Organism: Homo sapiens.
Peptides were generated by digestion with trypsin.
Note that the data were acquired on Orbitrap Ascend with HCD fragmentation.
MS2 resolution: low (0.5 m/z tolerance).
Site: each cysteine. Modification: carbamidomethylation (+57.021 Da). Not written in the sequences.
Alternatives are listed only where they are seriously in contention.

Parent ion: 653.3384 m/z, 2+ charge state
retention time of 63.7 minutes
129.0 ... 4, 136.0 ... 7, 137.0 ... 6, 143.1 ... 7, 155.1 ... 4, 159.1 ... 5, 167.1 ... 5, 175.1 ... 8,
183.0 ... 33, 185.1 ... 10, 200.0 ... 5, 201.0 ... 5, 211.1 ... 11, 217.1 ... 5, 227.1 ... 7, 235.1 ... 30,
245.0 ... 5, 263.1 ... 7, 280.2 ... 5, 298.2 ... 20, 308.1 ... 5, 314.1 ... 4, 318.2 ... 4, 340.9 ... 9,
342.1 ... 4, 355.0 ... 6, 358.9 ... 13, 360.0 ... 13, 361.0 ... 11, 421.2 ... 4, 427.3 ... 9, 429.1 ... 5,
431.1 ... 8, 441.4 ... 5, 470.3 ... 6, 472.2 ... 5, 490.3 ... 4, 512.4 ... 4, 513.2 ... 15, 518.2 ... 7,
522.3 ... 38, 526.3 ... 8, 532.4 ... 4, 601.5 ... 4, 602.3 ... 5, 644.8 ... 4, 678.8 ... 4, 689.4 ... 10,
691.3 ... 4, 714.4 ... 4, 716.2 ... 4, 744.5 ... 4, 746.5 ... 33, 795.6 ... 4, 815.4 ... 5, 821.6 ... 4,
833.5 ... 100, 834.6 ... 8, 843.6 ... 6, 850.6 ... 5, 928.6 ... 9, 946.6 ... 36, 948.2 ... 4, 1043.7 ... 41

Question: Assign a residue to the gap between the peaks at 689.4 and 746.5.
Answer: Measured gap 57.1 versus residue mass 57.0: a match to glycine (G).

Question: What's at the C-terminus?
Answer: R (arginine).

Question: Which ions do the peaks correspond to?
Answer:
ion	m/z
y1	185.1
y2	298.2
y3	427.3
y4	526.3
y5	689.4
y6	746.5
y7	833.5
y8	946.6
y9	1043.7
y9++	522.3
b2	263.1
y2-H2O	280.2
y7-H2O	815.4
y8-H2O	928.6
y9-H2O++	513.2
a2	235.1
a5	532.4
y7 M+1	834.6

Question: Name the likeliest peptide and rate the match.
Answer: DFPLSGYVELR[Label:13C(6)15N(4)]
Estimated probability: 99%
Alternatives: none found

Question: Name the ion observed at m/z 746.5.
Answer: Peak m/z 746.5 -> y6: the last 6 residues (GYVELR), charge 1+.

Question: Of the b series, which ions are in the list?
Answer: b2.

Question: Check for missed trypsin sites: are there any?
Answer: No missed sites.